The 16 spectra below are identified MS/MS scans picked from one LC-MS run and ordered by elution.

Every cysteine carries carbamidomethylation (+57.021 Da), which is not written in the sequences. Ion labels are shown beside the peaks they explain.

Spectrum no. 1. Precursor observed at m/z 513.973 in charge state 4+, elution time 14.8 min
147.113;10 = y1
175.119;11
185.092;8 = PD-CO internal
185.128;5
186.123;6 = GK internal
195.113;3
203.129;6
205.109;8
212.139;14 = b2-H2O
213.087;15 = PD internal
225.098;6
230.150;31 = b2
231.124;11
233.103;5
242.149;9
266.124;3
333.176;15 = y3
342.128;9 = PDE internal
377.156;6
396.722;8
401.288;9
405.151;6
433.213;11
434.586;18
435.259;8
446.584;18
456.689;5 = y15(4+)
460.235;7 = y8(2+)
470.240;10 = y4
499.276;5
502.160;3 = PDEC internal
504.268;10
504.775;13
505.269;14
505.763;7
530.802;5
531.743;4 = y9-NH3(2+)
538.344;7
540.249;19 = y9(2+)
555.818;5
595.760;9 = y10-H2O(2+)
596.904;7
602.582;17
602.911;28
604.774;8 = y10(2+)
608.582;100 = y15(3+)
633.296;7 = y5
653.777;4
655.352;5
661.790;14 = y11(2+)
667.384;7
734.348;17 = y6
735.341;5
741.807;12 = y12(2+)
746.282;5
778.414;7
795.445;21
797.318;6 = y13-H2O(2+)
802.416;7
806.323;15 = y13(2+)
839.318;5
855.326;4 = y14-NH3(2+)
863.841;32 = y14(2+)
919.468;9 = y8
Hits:
* TKPDECNECGKTYHGEK [near certain, 99%]
Mods: only the fixed ones | Molecular formula: C83H129N25O32S2 | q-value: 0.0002

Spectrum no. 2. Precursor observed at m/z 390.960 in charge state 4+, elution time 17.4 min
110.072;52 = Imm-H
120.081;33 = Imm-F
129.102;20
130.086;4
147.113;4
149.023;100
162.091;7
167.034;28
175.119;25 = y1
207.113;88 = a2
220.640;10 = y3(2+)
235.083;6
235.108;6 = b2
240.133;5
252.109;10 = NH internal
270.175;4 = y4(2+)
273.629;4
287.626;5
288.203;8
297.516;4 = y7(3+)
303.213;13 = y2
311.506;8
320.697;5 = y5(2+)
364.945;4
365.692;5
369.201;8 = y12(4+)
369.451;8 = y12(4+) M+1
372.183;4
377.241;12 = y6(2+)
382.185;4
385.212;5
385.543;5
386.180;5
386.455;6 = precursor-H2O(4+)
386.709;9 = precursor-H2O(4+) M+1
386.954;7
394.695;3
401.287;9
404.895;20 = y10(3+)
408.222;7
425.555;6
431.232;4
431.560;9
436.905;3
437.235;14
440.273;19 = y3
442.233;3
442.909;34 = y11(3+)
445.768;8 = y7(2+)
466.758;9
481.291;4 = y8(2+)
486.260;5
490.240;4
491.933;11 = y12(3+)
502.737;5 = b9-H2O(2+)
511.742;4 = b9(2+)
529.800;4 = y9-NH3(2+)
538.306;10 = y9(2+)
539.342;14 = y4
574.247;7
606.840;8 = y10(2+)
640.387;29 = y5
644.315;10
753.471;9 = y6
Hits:
* SFNHNAHLTVHKR [near certain, 99%]
Mods: none | Molecular formula: C68H105N25O18 | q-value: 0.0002

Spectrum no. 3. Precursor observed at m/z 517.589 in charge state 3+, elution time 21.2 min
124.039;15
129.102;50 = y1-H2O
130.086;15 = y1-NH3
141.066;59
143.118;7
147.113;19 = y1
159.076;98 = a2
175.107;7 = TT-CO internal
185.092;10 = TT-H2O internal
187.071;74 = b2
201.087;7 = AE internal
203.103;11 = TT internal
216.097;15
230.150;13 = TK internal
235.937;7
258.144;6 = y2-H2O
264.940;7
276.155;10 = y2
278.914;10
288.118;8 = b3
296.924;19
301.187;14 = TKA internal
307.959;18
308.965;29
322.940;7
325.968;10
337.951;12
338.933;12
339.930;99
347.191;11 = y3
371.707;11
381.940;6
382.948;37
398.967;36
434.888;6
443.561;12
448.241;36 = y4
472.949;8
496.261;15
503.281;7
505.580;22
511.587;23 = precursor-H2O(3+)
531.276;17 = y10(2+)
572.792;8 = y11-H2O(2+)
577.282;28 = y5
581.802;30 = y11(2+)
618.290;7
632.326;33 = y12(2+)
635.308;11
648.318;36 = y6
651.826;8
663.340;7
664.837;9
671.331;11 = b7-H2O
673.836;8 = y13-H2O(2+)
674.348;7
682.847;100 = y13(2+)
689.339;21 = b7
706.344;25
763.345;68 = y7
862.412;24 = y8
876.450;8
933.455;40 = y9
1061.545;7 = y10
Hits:
* GETTTKAVDAETAEK [near certain, 99%]
Mods: none | Molecular formula: C63H107N17O28 | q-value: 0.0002

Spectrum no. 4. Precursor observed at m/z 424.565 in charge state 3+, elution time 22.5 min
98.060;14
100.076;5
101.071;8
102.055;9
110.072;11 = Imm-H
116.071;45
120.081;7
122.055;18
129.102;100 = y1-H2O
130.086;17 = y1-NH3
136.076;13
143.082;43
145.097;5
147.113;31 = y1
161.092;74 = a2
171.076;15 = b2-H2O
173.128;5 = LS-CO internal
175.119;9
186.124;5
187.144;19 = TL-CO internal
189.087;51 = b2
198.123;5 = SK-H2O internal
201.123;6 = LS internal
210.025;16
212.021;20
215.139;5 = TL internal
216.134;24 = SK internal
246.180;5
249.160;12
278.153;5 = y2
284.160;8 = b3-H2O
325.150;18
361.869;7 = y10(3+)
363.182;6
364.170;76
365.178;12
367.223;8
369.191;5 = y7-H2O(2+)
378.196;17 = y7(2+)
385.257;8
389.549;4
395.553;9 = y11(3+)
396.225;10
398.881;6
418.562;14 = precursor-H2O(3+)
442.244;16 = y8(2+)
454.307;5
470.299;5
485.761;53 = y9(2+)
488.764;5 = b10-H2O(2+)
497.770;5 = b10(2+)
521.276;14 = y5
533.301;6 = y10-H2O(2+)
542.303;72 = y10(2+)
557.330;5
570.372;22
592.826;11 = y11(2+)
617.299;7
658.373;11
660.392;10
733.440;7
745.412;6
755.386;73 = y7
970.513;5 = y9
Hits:
* STLSKPHGVSMK [near certain, 99%]
Mods: none | Molecular formula: C54H94N16O17S | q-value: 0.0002

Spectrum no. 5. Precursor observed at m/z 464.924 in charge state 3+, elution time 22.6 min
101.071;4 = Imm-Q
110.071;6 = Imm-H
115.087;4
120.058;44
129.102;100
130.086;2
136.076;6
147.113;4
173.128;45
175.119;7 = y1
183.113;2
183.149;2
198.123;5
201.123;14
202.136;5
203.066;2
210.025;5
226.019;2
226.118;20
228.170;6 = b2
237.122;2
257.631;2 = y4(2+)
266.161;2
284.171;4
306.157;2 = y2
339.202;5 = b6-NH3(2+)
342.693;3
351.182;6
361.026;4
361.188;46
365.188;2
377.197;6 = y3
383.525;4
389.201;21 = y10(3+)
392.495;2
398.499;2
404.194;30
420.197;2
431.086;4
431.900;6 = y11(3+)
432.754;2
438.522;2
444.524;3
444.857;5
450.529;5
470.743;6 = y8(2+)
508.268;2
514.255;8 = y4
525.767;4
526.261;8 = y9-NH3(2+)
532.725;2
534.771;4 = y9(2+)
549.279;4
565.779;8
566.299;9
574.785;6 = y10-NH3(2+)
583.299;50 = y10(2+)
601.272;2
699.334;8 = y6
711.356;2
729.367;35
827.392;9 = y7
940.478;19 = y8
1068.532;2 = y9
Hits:
* VKPQLQNAHAMR [near certain, 99%]
Mods: none | Molecular formula: C59H101N21O16S | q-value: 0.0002

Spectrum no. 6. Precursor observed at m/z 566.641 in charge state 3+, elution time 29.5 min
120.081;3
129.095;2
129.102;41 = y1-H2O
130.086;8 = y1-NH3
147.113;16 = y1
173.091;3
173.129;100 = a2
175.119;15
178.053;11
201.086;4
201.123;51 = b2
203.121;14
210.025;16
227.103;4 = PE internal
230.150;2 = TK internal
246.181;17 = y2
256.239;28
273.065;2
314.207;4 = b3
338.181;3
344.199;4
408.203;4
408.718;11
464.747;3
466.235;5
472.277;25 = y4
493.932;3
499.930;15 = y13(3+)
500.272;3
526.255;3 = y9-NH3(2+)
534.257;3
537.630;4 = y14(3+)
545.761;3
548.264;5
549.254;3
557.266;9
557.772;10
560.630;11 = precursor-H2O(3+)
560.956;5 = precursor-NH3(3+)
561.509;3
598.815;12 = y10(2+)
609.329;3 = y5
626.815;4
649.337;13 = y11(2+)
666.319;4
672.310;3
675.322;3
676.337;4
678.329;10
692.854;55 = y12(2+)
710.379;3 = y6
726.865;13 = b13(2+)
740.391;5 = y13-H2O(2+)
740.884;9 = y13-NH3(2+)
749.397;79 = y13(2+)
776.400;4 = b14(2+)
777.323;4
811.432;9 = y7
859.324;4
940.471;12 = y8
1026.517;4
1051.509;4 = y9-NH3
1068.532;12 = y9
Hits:
* SLLSTKQETTHPEVK [near certain, 99%]
Mods: none | Molecular formula: C73H124N20O26 | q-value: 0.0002

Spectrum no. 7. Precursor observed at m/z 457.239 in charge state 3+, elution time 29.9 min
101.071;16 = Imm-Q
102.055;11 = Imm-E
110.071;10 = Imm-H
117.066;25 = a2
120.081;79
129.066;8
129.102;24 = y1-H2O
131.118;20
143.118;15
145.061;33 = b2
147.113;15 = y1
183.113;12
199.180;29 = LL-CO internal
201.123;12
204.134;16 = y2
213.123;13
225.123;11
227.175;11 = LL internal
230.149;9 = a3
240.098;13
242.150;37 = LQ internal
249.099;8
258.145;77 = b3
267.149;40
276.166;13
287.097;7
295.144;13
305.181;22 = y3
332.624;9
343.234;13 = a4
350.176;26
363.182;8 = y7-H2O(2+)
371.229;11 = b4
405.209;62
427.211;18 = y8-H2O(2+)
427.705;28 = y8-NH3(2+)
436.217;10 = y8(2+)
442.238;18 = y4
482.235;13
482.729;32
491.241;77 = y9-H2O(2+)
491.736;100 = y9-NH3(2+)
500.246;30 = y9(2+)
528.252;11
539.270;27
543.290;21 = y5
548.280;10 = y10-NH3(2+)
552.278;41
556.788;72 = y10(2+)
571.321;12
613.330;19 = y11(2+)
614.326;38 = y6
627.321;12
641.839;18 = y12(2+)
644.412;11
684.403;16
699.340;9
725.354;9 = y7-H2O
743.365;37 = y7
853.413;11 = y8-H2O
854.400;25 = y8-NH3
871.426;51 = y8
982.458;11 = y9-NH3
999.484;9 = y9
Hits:
* SGLLQQEATHTGK [near certain, 99%]
Mods: none | Molecular formula: C57H96N18O21 | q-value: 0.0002

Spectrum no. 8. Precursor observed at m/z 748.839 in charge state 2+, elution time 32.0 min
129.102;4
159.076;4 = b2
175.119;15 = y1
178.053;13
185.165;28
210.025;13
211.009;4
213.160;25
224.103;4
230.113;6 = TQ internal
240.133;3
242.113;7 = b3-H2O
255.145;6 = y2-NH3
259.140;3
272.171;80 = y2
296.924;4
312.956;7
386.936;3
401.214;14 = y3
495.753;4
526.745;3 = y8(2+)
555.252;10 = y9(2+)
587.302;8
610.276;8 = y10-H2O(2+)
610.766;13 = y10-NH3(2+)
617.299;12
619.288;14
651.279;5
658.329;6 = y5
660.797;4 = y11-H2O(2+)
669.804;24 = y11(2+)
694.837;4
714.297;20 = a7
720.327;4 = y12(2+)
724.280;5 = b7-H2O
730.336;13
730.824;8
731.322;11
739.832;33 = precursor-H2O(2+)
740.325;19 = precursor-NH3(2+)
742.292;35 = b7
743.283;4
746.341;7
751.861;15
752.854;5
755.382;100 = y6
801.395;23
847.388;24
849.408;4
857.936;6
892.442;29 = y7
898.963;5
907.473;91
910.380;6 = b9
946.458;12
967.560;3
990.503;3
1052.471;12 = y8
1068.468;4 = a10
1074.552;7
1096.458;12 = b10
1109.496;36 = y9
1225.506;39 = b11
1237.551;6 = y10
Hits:
* GTTQGCHPAWEPR [near certain, 99%]
Mods: only the fixed ones | Molecular formula: C63H93N21O20S | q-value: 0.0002

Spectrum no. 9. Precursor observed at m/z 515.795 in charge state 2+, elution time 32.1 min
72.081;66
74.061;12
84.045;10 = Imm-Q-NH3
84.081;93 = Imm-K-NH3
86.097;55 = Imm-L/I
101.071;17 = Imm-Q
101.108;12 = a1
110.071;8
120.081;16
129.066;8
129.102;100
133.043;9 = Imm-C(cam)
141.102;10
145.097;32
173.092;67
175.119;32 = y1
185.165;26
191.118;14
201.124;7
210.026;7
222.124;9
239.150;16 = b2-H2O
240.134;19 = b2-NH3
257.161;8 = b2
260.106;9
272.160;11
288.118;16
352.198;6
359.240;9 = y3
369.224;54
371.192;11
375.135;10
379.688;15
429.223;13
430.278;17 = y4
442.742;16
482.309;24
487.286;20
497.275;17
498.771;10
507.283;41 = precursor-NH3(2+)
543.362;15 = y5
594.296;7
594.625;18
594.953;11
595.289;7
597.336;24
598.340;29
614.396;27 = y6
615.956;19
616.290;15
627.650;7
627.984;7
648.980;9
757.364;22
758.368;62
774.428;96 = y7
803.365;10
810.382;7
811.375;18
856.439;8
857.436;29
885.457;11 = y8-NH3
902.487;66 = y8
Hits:
* KQCALAALR [near certain, 99%]
Mods: only the fixed ones | Molecular formula: C43H79N15O12S | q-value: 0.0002

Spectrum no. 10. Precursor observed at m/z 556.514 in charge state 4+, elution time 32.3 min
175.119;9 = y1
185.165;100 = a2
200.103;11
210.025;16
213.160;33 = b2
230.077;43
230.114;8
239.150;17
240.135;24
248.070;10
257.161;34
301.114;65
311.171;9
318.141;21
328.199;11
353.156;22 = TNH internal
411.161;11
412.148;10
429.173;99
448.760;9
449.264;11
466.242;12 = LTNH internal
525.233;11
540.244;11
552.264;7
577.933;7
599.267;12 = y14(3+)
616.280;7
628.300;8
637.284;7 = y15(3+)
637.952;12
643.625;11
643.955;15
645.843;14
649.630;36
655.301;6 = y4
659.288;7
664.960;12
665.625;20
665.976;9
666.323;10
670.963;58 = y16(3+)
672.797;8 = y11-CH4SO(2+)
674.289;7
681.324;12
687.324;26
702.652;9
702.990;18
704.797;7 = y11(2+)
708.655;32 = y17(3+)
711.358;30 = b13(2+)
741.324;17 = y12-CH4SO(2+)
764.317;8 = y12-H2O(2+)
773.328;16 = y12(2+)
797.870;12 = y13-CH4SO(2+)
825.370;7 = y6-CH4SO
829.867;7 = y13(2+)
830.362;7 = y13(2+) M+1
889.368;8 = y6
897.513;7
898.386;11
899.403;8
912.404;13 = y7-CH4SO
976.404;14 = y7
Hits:
* VLTNHIHTGHHSSM[Oxidation]FWM[Oxidation]R [near certain, 98%]
Mods: oxidation on M14 and oxidation on M17 | Molecular formula: C97H143N31O26S2 | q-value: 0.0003

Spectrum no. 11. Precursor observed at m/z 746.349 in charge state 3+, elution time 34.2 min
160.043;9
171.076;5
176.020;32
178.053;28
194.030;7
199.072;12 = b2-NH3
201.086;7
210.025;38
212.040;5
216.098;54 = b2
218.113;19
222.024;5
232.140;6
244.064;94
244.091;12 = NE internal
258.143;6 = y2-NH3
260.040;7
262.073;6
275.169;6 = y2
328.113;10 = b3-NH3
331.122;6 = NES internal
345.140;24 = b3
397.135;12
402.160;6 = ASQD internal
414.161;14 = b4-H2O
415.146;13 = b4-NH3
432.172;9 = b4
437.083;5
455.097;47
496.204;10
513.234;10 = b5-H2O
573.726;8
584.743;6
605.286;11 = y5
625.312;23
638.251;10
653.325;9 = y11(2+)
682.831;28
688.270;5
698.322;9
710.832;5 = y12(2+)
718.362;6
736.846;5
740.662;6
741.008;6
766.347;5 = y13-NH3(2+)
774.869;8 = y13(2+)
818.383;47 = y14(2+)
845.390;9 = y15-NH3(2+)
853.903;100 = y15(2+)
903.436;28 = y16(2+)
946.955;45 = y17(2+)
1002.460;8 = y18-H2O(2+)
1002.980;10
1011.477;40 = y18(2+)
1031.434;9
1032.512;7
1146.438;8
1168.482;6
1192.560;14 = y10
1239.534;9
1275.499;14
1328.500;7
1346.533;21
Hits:
* TNESVASQDICGEKISNEQK [near certain, 99%]
Mods: only the fixed ones | Molecular formula: C89H149N27O38S | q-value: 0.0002

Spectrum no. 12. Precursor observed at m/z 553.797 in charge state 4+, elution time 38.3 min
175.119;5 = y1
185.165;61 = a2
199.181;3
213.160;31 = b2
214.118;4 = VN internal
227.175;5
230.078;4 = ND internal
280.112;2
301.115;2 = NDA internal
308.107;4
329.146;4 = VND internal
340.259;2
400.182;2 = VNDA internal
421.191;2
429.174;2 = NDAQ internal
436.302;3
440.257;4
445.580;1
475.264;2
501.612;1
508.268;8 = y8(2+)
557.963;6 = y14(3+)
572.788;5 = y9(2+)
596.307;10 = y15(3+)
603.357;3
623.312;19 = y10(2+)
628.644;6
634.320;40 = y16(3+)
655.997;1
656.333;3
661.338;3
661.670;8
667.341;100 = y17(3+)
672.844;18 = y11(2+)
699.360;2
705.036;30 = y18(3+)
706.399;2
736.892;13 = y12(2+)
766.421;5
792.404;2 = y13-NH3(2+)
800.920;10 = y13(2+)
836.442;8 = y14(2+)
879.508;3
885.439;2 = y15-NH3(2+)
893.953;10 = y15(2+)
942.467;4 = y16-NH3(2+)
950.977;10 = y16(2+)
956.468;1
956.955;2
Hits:
* VLVNDAQKVTEGQQERLER [near certain, 99%]
Mods: none | Molecular formula: C92H158N30O33 | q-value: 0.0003

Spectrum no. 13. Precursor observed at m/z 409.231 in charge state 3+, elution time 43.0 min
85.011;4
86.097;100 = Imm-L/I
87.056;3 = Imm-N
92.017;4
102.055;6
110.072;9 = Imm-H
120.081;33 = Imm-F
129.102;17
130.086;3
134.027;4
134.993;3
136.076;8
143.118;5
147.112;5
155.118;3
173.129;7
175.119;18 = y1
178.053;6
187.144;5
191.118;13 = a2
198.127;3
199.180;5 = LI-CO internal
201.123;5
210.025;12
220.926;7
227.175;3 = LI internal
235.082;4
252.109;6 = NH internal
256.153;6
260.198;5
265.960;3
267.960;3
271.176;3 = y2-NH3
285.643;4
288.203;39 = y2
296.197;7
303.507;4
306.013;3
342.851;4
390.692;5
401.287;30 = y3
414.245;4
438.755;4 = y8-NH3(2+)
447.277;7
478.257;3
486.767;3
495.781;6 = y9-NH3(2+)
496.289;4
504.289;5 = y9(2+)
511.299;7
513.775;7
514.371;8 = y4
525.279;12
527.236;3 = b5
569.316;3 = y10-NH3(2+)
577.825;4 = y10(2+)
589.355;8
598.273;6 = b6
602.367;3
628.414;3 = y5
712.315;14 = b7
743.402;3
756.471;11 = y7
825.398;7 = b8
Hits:
* AFNHGANLILR [near certain, 99%]
Mods: none | Molecular formula: C55H88N18O14 | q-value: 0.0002

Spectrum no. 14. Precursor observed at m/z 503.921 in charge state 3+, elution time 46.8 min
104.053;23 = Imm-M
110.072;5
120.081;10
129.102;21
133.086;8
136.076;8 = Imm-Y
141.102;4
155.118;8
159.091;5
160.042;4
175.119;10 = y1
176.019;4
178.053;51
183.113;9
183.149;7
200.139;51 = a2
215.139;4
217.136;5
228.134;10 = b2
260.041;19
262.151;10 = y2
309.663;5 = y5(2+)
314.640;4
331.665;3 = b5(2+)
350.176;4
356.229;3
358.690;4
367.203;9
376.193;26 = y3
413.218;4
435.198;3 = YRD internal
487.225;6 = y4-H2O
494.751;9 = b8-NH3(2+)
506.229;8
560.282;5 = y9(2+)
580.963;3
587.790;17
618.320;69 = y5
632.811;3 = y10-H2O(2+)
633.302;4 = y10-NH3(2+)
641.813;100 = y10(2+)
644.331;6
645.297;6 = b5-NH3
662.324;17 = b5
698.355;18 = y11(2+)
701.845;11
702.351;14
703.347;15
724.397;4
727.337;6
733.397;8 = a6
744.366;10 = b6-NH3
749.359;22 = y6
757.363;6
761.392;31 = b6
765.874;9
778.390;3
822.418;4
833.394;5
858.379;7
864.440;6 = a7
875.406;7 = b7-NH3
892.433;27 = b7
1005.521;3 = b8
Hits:
* NLYRDVMLENSR [near certain, 99%]
Mods: none | Molecular formula: C63H104N20O21S | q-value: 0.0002

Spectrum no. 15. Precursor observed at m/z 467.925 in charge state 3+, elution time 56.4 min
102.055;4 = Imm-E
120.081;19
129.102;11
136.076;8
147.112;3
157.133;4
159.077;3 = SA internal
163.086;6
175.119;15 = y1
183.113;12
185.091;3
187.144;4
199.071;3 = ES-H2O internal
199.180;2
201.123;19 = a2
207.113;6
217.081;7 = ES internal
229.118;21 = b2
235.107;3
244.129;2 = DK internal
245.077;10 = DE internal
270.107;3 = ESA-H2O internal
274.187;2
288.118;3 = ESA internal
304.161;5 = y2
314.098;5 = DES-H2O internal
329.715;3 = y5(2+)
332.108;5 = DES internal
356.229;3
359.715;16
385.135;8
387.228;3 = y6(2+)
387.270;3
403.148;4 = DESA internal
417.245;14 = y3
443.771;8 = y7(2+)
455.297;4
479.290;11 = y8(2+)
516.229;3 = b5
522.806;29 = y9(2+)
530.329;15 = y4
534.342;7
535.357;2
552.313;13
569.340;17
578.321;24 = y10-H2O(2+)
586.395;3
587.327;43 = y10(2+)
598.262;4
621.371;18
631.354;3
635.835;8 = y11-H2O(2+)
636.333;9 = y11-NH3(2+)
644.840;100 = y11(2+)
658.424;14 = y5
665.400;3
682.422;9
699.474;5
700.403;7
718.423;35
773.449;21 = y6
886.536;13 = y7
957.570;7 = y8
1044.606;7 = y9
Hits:
* LDESALDKIIER [near certain, 99%]
Mods: none | Molecular formula: C60H104N16O22 | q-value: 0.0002

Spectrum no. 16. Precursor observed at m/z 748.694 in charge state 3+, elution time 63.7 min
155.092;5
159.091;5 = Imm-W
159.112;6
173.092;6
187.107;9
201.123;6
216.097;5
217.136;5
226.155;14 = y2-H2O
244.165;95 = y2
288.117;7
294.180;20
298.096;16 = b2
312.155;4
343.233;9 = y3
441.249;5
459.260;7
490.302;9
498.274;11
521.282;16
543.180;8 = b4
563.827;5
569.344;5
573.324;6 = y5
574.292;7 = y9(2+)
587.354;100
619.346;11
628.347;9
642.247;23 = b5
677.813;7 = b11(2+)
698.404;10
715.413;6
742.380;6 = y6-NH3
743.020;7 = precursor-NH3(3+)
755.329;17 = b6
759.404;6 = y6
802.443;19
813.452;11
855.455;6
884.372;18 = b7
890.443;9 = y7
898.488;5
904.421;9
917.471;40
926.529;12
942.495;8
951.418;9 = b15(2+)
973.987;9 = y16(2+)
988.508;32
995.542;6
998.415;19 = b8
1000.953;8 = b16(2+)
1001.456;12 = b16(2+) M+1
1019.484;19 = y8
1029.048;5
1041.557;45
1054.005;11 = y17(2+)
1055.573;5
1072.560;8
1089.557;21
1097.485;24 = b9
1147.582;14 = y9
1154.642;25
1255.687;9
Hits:
* HCNMVLENVKEMWTEVPK [near certain, 99%]
Mods: only the fixed ones | Molecular formula: C97H154N26O29S3 | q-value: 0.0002
Further peaks fit a co-eluting peptide: VSLERLDLDLTADSQPPVFK, 3+, precursor 748.40. Ions: b2 187.107, y2 294.180, y4 490.302, y5 587.354, y6 715.413, y7 802.443, y8 917.471, b8 926.529, y9 988.508, b9 1041.557, y10 1089.557, b10 1154.642, b11 1255.687

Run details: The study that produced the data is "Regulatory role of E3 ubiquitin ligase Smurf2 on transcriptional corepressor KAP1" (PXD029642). organism=Homo sapiens. Sample conditions: strain: HEK293T; material: cells; genotype: FLAG-KAP1 overexpression. The protease used was trypsin. Instrument = Q Exactive; fragmentation = HCD.